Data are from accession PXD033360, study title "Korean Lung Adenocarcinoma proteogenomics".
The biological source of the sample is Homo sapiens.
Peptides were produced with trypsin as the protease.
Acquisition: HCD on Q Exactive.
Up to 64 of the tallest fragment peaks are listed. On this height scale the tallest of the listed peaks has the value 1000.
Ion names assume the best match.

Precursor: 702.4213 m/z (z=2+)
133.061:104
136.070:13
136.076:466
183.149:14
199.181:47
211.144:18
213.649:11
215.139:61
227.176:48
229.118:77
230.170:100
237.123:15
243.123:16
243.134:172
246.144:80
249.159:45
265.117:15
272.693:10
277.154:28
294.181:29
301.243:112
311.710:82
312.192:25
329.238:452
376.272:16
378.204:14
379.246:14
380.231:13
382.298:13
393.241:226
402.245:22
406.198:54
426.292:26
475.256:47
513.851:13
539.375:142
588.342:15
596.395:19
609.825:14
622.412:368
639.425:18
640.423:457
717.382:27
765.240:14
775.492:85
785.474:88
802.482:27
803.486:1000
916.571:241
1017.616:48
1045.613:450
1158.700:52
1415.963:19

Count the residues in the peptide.
10 amino acid residues.

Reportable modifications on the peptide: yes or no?
Yes, it is modified: a TMT 6/10/11-plex tag on the N-terminus.

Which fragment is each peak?
133.06 y1 +N, 246.14 y2 +L, 329.24 b1 +(+229.16)-V, 426.29 b2 +P, 539.38 b3 +I, 640.42 b4 +T, 803.49 b5 +Y, 916.57 b6 +L, 1045.61 b7 +E, 1158.70 b8 +L, 229.12 y2-NH3, 622.41 b4-H2O, 785.47 b5-H2O, 301.24 a1, 775.49 a5, 1017.62 a7, 183.15 int PI-CO, 199.18 int LL-CO, 211.14 int PI, 215.14 int IT, 227.18 int LL, 237.12 int TY-CO, 243.13 int LE, 249.16 int YL-CO, 265.12 int TY, 277.15 int YL, 294.18 int PIT-H2O, 312.19 int PIT, 378.20 int ITY, 406.20 int YLE, 475.26 int PITY, 588.34 int PITYL, 717.38 int PITYLE, 136.08 imm. Y, 230.17 cleaved tag

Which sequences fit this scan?
(+229.16)-VPITYLELLN - near certain, 99%

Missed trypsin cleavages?
No missed cleavages.